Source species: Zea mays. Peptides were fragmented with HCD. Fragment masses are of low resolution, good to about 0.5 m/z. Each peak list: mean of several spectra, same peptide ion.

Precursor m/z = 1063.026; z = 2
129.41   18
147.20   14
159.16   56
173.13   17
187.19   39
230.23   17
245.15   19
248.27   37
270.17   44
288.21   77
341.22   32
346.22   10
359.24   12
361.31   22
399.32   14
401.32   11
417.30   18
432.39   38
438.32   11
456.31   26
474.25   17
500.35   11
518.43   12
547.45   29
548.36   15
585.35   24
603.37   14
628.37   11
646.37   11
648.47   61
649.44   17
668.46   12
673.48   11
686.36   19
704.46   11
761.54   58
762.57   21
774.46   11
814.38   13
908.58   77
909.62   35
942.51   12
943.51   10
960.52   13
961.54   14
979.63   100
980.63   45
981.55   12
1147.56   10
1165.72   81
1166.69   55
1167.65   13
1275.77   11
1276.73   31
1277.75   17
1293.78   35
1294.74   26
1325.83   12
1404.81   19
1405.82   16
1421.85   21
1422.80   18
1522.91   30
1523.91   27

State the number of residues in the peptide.
The peptide is 19 residues long.

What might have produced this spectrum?
SVTADETQQWAFLTDALTK [0.99]

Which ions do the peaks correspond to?
147.20 → y(1)
187.19 → b(2)
230.23 → y(2)-H2O
248.27 → y(2)
270.17 → b(3)-H2O
288.21 → b(3)
341.22 → b(4)-H2O
359.24 → b(4)
361.31 → y(3)
432.39 → y(4)
456.31 → b(5)-H2O
474.25 → b(5)
547.45 → y(5)
585.35 → b(6)-H2O
603.37 → b(6)
648.47 → y(6)
649.44 → y(6) isotope
686.36 → b(7)-H2O
704.46 → b(7)
761.54 → y(7)
762.57 → y(7) isotope
814.38 → b(8)-H2O
908.58 → y(8)
909.62 → y(8) isotope
942.51 → b(9)-H2O
960.52 → b(9)
979.63 → y(9)
980.63 → y(9) isotope
1165.72 → y(10)
1166.69 → y(10) isotope
1275.77 → y(11)-H2O
1276.73 → y(11)-NH3
1277.75 → y(11)-NH3 isotope
1293.78 → y(11)
1294.74 → y(11) isotope
1404.81 → y(12)-NH3
1405.82 → y(12)-NH3 isotope
1421.85 → y(12)
1422.80 → y(12) isotope
1522.91 → y(13)
1523.91 → y(13) isotope